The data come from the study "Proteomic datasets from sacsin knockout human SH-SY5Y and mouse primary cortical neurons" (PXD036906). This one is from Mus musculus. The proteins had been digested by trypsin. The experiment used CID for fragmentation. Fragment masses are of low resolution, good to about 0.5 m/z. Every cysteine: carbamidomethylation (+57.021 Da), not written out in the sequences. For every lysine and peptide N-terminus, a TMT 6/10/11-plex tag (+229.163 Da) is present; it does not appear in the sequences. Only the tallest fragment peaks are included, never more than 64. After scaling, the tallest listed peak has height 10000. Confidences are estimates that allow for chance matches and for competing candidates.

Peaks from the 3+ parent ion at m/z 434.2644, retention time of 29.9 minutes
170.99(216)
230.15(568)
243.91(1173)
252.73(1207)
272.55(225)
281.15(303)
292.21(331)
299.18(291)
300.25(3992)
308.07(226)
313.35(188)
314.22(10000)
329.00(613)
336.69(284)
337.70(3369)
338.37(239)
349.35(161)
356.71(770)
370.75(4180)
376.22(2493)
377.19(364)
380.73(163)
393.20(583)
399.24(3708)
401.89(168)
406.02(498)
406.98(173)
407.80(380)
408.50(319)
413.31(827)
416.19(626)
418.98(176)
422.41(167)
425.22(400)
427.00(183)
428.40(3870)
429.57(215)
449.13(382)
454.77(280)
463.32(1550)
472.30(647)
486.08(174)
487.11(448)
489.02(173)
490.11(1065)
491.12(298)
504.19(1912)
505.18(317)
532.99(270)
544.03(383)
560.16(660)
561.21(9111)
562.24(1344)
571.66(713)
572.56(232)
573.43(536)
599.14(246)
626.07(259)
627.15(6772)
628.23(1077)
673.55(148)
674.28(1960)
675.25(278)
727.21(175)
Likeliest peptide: YPHLGQK 0.99
Calculated monoisotopic mass: 1299.7705 Da | Precursor error: +0.7 ppm | Matched intensity: 74% | Backbone bonds with an ion: 6 of 6 | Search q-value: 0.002 | Protein match: cAMP-regulated phosphoprotein 19 (Arpp19, P56212) | Measured neutral mass: 1299.771 Da
Annotated peaks:
mz,ion
252.73,y2^2
314.22,b3^2
337.70,y4^2
370.75,b4^2
376.22,y1
377.19,y1 iso1
393.20,b1
399.24,b5^2
428.40,precursor-H2O^3
463.32,b6^2
490.11,b2
491.12,b2 iso1
504.19,y2
505.18,y2 iso1
561.21,y3
562.24,y3 iso1
627.15,b3
628.23,b3 iso1
674.28,y4
675.25,y4 iso1